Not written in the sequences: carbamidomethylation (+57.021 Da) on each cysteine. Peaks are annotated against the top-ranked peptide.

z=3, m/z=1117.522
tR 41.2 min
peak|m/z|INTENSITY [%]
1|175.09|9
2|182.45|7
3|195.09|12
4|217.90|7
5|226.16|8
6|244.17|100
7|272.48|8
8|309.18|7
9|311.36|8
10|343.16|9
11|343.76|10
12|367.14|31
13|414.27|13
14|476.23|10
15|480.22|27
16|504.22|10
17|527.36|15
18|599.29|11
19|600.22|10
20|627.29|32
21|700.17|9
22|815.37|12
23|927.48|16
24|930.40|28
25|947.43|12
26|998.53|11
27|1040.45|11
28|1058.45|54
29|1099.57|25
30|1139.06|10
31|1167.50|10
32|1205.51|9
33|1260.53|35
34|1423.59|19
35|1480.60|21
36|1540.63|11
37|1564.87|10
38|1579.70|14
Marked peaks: b2 = 195.09; y2-H2O = 226.16; y2 = 244.17; int. NDL = 343.16; b4 = 367.14; y4 = 414.27; b5 = 480.22; y5 = 527.36; a6 = 599.29; b6 = 627.29; b8 = 815.37; y9 = 927.48; b9 = 930.40; y10 = 998.53; b10-H2O = 1040.45; b10 = 1058.45; y11 = 1099.57; b11 = 1260.53; b12 = 1423.59; b13 = 1480.60; b14 = 1579.70
Top candidate: HGGDIFSTDQW(+15.99)YGVGTGLTNETAGNNDLGIPK
Estimated confidence: likely

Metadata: Taxon: Flavobacterium johnsoniae UW101. Recorded for this sample: strain: UW101; extract: SDS-PAGE gel bands, trypsin digest. The proteins were cleaved with trypsin. The peptides were measured on Orbitrap Fusion Lumos.